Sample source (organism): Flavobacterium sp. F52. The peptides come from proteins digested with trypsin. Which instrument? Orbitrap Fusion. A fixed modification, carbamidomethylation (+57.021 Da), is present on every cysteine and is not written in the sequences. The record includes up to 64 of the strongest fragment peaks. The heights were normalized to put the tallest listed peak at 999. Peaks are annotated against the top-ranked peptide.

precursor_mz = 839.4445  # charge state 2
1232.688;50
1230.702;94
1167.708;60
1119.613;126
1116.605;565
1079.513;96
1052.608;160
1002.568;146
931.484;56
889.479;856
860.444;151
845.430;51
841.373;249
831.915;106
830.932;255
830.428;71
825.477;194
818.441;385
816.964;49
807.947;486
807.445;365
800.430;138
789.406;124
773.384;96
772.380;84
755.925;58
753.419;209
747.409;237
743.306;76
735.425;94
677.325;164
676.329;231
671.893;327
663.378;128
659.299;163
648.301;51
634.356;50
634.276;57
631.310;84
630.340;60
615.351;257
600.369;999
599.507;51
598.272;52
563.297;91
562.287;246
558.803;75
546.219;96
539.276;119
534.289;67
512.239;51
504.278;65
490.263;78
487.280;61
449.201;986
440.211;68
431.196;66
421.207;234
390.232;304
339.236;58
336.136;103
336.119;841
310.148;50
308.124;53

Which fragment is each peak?
390.232 is y3, 600.369 is y5, 747.409 is y6, 818.441 is y7, 889.479 is y8, 1002.568 is y9, 1116.605 is y10, 558.803 is y10++, 615.351 is y11++, 671.893 is y12++, 753.419 is y13++, 336.119 is b3, 449.201 is b4, 562.287 is b5, 676.329 is b6, 789.406 is b7, 860.444 is b8, 931.484 is b9, 800.430 is y7-H2O, 825.477 is y8-CH4SO, 1052.608 is y10-CH4SO, 663.378 is y12-NH3++, 431.196 is b4-H2O, 659.299 is b6-NH3, 772.380 is b7-NH3, 308.124 is a3, 421.207 is a4, 534.289 is a5, 807.445 is precursor-CH4SO++, 830.428 is precursor-H2O++, 830.932 is precursor-NH3++, 339.236 is internal PIK, 504.278 is internal YLIN, 807.947 is precursor-CH4SO++ isotope

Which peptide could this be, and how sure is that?
GDYLINLAAM(ox)PIKDK
Estimated probability: 0.99

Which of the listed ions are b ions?
b3, b4, b5, b6, b7, b8 and b9.